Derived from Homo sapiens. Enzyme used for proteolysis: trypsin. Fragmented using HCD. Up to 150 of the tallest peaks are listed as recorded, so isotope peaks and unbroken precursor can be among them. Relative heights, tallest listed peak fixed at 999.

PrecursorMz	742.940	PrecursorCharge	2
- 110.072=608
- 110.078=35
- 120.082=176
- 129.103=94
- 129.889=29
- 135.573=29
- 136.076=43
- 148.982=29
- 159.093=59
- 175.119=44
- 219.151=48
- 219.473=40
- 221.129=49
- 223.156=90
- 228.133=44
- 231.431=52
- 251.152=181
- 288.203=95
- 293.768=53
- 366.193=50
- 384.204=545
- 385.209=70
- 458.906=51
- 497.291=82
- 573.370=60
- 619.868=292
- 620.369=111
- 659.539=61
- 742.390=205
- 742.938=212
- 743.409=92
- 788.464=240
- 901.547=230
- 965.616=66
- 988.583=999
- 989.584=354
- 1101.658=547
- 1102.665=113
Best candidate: VFHLSLSQSVVLR (confidence 99%)
Modifications: none; Chemical formula: C68H113N19O18; Cleavages seen: 8 of 12; Taxon: Homo sapiens; Observed mass: 1483.865 Da; Order not fixed by the main ion series: V1-F2, S7-Q8, S9-V11
Annotation: 110.072 immonium H, 120.082 immonium F, 175.119 y1, 219.151 a2, 223.156 int(HL-CO), 251.152 int(HL), 288.203 y2, 366.193 b3-H2O, 384.204 b3, 385.209 b3 isotope, 497.291 b4, 573.370 y5, 619.868 y11++, 620.369 y11++ isotope, 742.938 precursor++, 788.464 y7, 901.547 y8, 988.583 y9, 989.584 y9 isotope, 1101.658 y10, 1102.665 y10 isotope